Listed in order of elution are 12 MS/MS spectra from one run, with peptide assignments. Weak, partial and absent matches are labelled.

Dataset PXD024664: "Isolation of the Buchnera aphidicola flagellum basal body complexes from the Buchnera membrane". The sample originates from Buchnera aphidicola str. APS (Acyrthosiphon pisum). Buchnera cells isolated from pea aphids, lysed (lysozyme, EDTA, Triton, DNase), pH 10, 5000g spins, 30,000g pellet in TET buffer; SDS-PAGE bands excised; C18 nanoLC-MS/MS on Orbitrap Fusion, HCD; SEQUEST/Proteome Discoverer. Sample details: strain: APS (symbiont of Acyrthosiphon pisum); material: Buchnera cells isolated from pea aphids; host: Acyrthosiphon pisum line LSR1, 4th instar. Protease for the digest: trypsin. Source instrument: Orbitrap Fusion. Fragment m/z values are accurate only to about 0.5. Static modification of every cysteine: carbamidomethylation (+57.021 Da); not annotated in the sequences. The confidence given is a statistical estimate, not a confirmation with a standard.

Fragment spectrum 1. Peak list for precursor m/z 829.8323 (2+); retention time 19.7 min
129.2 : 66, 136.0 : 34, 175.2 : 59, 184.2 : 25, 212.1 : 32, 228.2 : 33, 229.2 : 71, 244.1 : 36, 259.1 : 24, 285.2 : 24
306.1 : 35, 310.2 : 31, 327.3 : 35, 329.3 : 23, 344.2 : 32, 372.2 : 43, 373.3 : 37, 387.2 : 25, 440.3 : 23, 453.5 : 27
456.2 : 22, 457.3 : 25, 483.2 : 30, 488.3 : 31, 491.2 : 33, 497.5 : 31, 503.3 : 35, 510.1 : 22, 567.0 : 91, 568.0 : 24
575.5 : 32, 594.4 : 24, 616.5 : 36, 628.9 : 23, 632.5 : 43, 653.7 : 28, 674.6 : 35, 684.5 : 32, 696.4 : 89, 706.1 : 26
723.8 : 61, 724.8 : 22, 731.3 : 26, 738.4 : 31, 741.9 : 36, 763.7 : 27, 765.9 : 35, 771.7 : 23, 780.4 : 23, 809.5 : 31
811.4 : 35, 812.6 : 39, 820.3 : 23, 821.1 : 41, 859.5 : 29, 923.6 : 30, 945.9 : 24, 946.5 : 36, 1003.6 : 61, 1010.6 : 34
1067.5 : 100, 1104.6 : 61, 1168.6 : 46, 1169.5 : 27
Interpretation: NNDM(+15.99)TGSNIENM(+15.99)MR (prob. 80%); alternatively NNDM(+15.99)TGSNIENMM(+15.99)R (prob. 20%)
The fragments leave the site open.
Protein match: Large ribosomal subunit protein uL11 (rplK, P57150)
Ion assignments, taking the likeliest candidate: 175.2 y1, 212.1 b2-NH3, 229.2 b2, 306.1 y2, 344.2 b3, 491.2 b4, 696.4 y5, 809.5 y6, 821.1 precursor-H2O^2, 923.6 y7, 1010.6 y8, 1067.5 y9, 1168.6 y10, 1169.5 y10 13C

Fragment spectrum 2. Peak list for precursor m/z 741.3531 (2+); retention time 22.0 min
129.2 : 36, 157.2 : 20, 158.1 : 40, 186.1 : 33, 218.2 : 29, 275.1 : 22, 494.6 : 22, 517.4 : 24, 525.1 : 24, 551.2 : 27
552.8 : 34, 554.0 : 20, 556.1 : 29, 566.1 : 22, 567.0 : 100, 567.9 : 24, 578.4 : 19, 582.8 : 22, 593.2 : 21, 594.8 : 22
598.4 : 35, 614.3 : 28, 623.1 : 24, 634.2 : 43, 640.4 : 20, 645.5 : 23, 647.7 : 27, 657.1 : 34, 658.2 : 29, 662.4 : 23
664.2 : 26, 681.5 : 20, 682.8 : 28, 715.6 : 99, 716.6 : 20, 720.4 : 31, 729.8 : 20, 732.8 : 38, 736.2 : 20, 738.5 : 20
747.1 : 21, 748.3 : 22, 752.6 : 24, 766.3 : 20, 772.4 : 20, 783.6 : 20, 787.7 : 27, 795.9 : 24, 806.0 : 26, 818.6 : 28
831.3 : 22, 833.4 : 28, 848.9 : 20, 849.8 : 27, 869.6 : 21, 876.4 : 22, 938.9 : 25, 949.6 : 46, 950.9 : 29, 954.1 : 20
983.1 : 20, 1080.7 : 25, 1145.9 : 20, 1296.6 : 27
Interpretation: NADTMTMAEIEKK (prob. 99%)
Bonds covered: 6 of 12
Protein match: Dihydrolipoyllysine-residue succinyltransferase component of 2-oxoglutarate dehydrogenase complex (sucB, P57389)
Order not shown by the fragments: N1-A2, D3-T4, M7-E9, I10-E11
Ion assignments: 129.2 y1-H2O, 158.1 a2, 186.1 b2, 275.1 y2, 517.4 y4, 634.2 b6, 732.8 precursor-H2O^2, 747.1 b7-H2O, 748.3 b7-NH3, 949.6 y8, 1080.7 y9, 1296.6 y11

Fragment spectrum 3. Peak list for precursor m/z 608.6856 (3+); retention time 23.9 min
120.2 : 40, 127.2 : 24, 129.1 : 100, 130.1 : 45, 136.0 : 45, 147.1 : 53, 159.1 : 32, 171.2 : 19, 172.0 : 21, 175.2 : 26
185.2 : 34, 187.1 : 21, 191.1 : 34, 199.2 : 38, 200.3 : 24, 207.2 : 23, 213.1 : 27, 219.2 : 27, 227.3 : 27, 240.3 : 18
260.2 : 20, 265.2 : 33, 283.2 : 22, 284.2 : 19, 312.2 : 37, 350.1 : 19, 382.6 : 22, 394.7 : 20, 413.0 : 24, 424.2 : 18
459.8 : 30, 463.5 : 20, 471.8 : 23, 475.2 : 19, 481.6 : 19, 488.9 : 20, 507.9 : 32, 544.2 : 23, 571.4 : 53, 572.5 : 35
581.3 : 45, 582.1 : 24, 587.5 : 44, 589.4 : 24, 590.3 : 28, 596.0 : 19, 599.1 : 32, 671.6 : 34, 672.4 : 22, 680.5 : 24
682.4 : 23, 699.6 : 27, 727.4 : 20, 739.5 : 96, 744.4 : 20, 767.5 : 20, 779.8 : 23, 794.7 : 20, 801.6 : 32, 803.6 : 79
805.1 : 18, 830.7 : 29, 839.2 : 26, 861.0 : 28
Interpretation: M(+15.99)AQGERPLIIKPDVIK (prob. 90%)
Bonds covered: 8 of 15
Protein match: ATP-dependent RNA helicase DeaD (deaD, P57453)
Order not shown by the fragments: G4-L8, P12-V14
Ion assignments: 120.2 a1, 129.1 y1-H2O, 147.1 y1, 191.1 a2, 219.2 b2, 260.2 y2, 463.5 y8^2, 571.4 y5, 682.4 y6-NH3, 699.6 y6, 739.5 y13^2, 803.6 y14^2, 839.2 y15^2

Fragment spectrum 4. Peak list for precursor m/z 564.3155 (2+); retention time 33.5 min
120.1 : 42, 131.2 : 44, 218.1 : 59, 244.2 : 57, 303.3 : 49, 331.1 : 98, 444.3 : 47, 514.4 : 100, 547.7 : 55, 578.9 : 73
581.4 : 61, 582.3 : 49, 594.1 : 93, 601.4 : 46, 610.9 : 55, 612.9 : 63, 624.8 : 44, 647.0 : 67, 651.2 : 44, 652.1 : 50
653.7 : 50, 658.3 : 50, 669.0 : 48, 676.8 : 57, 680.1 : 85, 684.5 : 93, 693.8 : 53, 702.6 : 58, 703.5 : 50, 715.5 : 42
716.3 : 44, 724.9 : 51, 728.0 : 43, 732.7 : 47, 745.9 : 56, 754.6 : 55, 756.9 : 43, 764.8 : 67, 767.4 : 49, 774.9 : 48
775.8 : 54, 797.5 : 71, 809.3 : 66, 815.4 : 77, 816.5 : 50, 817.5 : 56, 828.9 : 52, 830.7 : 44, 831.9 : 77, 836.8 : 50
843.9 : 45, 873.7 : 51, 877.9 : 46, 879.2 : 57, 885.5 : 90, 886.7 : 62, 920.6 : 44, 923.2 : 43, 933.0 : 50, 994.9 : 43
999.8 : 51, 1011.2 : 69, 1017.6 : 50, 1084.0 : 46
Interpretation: CGIIGLPNVGK (prob. 90%)
Bonds covered: 5 of 10
Protein match: Ribosome-binding ATPase YchF (ychF, P57288)
Order not shown by the fragments: C1-G2, G5-L6, P7-N8, V9-K11
Ion assignments: 218.1 b2, 303.3 y3, 331.1 b3, 444.3 b4, 514.4 y5, 684.5 y7, 797.5 y8

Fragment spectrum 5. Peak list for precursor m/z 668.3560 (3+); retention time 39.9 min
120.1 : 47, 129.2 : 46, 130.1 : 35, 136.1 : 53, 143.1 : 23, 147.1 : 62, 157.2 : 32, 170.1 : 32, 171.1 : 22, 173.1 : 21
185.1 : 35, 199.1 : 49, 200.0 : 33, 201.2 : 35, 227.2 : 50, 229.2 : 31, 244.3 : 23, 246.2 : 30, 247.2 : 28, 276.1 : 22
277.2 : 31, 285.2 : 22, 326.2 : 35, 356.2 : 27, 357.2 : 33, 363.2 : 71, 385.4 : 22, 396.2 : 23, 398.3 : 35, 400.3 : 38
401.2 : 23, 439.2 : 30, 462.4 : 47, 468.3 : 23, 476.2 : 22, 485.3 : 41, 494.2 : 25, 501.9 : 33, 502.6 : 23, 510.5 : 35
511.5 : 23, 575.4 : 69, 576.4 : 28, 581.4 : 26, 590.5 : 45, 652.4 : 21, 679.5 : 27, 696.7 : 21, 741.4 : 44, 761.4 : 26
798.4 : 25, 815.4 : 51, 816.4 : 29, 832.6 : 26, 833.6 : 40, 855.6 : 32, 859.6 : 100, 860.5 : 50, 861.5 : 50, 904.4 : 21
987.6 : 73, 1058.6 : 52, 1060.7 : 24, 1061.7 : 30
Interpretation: GANNQIYAIAQGNILVSEK (prob. 99%)
Bonds covered: 12 of 18
Protein match: Flagellar P-ring protein (flgI, P57426)
Order not shown by the fragments: G1-A2, I6-Y7, G12-I14, S17-E18
Ion assignments: 129.2 b2, 136.1 Imm-Y, 147.1 y1, 357.2 b4, 363.2 y3, 462.4 y4, 468.3 b5-NH3, 485.3 b5, 575.4 y5, 576.4 y5 13C, 581.4 b6-NH3, 761.4 b7, 832.6 b8, 855.6 b17-H2O^2, 859.6 y8, 860.5 y8 13C, 987.6 y9, 1058.6 y10

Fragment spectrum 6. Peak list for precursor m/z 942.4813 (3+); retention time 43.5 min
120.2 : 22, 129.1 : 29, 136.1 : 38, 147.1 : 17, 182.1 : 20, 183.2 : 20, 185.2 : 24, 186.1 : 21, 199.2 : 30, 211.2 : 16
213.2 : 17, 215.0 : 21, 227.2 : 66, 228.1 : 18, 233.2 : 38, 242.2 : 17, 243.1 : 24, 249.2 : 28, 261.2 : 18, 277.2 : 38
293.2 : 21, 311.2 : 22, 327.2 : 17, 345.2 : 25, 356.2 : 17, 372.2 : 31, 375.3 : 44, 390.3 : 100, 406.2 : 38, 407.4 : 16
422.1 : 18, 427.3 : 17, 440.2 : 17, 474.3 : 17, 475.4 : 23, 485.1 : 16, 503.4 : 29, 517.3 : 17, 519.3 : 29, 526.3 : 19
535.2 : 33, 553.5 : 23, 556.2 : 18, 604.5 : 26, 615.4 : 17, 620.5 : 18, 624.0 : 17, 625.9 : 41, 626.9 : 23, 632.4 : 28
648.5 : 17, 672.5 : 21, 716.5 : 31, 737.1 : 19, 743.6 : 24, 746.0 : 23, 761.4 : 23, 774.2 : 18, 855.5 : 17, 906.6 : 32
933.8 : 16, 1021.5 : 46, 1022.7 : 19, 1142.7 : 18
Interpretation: FINVSYKPDNTPITDVDYAANNIIK (prob. 90%)
Bonds covered: 10 of 24
Protein match: 3'(2'),5'-bisphosphate nucleotidase CysQ (cysQ, P57624)
Order not shown by the fragments: F1-I2, S5-P8, D9-T11, P12-V16, A20-I24
Ion assignments: 120.2 Imm-F, 136.1 Imm-Y, 147.1 y1, 233.2 a2, 242.2 y2-H2O, 261.2 b2, 372.2 y7^2, 375.3 b3, 474.3 b4, 475.4 b8^2, 672.5 y6, 743.6 y7, 774.2 y14^2, 906.6 y8, 1021.5 y9, 1022.7 y9 13C

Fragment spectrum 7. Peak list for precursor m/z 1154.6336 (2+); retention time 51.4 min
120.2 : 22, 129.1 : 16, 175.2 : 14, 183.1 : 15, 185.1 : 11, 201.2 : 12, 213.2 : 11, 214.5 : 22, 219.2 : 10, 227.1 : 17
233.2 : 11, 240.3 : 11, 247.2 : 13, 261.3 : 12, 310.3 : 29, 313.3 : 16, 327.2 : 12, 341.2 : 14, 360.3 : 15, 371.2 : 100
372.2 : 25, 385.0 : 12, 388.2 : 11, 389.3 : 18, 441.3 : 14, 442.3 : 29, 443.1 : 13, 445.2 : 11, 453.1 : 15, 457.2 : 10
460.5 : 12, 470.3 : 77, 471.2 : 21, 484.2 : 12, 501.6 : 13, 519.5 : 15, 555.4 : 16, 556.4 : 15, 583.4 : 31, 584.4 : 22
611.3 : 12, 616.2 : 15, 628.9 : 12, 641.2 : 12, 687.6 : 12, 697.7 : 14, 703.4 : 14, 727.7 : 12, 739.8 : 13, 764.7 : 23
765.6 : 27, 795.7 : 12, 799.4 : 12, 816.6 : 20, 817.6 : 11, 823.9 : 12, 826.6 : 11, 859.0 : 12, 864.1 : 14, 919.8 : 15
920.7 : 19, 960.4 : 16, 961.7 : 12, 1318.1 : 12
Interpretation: CPIVIPSGVNVQLDLQDISIK (prob. 90%)
Bonds covered: 6 of 20
Protein match: Large ribosomal subunit protein uL6 (rplF, P57576)
Order not shown by the fragments: C1-I3, P6-D14, Q16-D17, I18-K21
Ion assignments: 129.1 y1-H2O, 240.3 b2-H2O, 371.2 b3, 372.2 b3 13C, 442.3 a4 or y4-H2O, 460.5 y4, 470.3 b4, 471.2 b4 13C, 555.4 a5, 583.4 b5, 703.4 y6, 799.4 y7-NH3, 816.6 y7, 817.6 y7 13C

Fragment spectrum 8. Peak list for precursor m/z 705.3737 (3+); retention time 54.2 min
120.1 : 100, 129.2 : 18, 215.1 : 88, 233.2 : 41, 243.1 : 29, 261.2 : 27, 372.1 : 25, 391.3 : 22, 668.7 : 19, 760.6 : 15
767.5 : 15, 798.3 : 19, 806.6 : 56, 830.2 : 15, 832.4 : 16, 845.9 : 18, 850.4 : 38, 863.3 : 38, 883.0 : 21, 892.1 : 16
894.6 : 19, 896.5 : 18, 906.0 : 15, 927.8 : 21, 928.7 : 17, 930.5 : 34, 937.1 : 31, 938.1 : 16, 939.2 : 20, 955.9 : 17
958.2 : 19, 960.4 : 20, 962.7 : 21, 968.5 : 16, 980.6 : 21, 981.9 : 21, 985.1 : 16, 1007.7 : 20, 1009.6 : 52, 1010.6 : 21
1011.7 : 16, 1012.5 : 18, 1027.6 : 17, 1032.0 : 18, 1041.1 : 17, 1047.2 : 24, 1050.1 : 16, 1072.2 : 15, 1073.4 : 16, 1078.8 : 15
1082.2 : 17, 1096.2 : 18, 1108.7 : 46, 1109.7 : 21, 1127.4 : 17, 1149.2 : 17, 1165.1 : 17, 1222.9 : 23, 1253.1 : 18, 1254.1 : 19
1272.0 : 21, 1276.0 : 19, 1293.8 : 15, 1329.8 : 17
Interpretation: EIFLFENLVDLDDKYIK (prob. 99%)
Bonds covered: 8 of 16
Protein match: Flagellar motor switch protein FliG (fliG, P57176)
Order not shown by the fragments: E1-I2, F5-E6, N7-L8, D12-K17
Ion assignments: 120.1 Imm-F, 129.2 y1-H2O, 215.1 a2, 243.1 b2, 391.3 y6^2, 668.7 y11^2, 806.6 y13^2, 863.3 y14^2, 894.6 y7, 1009.6 y8, 1010.6 y8 13C, 1108.7 y9, 1109.7 y9 13C

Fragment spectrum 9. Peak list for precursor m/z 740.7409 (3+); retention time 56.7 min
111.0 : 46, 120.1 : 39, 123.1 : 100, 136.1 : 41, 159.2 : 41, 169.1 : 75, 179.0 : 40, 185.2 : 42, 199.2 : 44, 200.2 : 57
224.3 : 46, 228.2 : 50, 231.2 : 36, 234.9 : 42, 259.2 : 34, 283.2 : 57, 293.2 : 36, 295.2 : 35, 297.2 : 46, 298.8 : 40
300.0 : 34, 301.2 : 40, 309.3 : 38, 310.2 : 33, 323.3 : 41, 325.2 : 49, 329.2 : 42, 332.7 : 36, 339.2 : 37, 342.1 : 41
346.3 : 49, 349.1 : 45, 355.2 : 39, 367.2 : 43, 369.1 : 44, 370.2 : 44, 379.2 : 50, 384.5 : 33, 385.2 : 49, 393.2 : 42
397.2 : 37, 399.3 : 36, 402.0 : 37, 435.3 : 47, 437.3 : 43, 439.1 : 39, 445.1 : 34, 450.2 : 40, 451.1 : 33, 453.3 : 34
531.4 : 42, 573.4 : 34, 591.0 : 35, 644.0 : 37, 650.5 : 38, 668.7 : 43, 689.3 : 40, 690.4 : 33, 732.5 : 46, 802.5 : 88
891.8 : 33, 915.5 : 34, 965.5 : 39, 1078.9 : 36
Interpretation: QYNLAVLILNLNNSSLGM(+15.99)VK (prob. 90%)
Bonds covered: 7 of 19
Protein match: Acetolactate synthase large subunit (ilvI, P57321)
Order not shown by the fragments: Q1-V6, L9-L11, N12-S14, S15-L16, M18-K20
Ion assignments: 136.1 Imm-Y, 393.2 y3, 450.2 y4, 650.5 y6, 689.3 b6, 802.5 b7, 915.5 b8, 965.5 y9

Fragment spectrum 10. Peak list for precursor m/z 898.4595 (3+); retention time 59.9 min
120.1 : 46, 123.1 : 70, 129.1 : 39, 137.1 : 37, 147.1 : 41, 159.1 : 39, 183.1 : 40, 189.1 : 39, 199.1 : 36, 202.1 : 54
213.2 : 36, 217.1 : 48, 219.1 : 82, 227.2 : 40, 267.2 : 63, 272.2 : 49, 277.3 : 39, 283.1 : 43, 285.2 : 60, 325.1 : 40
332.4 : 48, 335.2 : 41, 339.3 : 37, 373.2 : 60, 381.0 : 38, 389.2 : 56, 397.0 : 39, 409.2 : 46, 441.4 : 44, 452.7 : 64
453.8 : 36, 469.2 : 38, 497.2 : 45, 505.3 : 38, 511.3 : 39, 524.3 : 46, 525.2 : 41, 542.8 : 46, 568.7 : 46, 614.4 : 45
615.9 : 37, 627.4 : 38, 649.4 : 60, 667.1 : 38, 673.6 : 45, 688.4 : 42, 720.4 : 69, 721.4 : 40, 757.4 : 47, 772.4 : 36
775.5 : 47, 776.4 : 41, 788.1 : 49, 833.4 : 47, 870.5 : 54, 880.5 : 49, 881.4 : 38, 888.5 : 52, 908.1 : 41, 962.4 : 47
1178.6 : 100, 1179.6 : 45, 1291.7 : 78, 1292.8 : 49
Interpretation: AM(+15.99)LQDISILTGGSVISEELAMELEK (prob. 99%)
Bonds covered: 12 of 24
Protein match: Chaperonin GroEL (groEL, P25750)
Order not shown by the fragments: A1-M2, L3-I6, L9-V14, S16-E17, M21-E22, L23-E24
Ion assignments: 129.1 y1-H2O, 147.1 y1, 219.1 b2, 389.2 y3, 649.4 y5, 688.4 b6, 720.4 y6, 721.4 y6 13C, 775.5 b7, 833.4 y7, 870.5 b8-H2O, 888.5 b8, 962.4 y8, 1178.6 y10, 1179.6 y10 13C, 1291.7 y11, 1292.8 y11 13C

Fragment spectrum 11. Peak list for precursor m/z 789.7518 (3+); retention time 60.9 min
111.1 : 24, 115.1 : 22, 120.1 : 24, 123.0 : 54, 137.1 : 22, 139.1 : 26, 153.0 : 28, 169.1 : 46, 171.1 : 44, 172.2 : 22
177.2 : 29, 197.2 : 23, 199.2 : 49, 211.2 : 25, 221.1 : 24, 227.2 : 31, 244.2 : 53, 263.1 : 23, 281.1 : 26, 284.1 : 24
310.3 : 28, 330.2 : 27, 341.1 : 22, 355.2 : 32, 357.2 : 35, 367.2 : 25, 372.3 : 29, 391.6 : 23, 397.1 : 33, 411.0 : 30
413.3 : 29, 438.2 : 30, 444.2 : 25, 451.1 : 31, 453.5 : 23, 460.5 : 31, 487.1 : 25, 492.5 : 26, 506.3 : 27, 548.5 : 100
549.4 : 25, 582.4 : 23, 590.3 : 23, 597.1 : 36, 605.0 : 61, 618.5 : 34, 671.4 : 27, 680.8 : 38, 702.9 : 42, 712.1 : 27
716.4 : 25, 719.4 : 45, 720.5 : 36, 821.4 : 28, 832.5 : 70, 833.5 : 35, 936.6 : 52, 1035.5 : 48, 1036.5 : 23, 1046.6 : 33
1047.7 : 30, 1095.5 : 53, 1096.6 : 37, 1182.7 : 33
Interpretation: DM(+15.99)VQNHLLQILTILTMDQPK (prob. 99%)
Bonds covered: 11 of 19
Protein match: Glucose-6-phosphate 1-dehydrogenase (zwf, P57405)
Order not shown by the fragments: D1-M2, V3-Q9, P19-K20
Ion assignments: 244.2 y2, 263.1 b2, 372.3 y3, 487.1 y4, 548.5 b9^2, 605.0 b10^2, 618.5 y5, 702.9 y18^3 or b12-H2O^2, 712.1 b12^2, 719.4 y6, 832.5 y7, 833.5 y7 13C, 1046.6 y9, 1095.5 b9, 1096.6 b9 13C

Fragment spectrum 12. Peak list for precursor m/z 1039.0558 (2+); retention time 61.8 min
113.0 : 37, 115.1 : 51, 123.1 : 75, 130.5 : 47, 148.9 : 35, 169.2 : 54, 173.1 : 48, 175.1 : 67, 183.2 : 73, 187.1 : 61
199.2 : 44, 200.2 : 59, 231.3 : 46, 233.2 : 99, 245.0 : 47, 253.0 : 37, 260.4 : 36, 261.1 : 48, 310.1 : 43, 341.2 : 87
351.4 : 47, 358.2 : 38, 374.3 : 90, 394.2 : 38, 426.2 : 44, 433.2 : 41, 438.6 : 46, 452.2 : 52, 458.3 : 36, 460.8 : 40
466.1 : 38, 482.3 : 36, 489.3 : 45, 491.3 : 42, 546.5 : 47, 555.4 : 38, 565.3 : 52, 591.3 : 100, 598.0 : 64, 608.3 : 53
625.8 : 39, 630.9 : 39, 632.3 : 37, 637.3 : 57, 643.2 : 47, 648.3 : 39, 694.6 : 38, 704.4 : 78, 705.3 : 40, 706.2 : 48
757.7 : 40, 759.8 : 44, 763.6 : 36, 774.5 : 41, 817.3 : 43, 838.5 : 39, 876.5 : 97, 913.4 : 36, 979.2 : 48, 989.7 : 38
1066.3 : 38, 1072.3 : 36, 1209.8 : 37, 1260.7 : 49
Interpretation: M(+15.99)ILSQEVASLITALGCGIGK (prob. 90%)
Bonds covered: 7 of 19
Protein match: DNA gyrase subunit B (gyrB, P57126)
Order not shown by the fragments: M1-I2, L3-V7, A8-L10, T12-A13, G15-C16, G17-K20
Ion assignments: 233.2 a2, 261.1 b2, 374.3 y4, 591.3 y6, 630.9 y13^2, 704.4 y7, 705.3 y7 13C, 876.5 y9, 989.7 y10, 1260.7 y13